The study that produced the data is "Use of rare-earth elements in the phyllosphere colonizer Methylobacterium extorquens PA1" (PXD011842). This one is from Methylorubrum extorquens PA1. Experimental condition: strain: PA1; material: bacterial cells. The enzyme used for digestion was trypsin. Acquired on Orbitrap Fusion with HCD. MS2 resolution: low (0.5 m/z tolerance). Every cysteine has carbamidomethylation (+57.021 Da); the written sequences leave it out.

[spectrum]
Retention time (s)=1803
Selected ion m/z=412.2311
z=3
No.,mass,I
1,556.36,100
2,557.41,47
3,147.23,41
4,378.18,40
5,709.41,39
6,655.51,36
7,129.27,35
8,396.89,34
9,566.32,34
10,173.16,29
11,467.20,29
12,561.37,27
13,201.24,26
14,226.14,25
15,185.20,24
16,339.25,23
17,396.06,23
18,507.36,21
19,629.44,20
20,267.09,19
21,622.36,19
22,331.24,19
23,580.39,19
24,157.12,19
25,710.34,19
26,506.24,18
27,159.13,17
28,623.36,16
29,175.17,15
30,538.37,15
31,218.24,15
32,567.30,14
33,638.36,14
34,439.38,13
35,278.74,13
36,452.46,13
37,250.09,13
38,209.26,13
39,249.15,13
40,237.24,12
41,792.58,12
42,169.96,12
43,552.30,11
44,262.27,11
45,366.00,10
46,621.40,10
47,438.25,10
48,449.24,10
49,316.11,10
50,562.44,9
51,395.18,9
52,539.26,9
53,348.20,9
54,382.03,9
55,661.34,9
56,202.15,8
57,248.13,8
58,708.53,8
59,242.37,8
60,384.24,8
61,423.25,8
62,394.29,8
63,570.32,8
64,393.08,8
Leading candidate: IAEEHVPQLAK, probability 0.99
Elemental formula: C55H91N15O17 | Calculated mass: 1233.6717 Da | Mass error: -0.2 ppm | Cleavages seen: 7 of 10 | Observed mass: 1233.671 Da
Matched peaks: 556.36 y5, 557.41 y5 isotope, 147.23 y1, 655.51 y6, 129.27 y1-H2O, 396.89 y7++, 561.37 y10++, 201.24 y2-NH3, 185.20 b2, 331.24 y3 or b6-H2O++, 580.39 b5, 218.24 y2, 278.74 y5++, 792.58 y7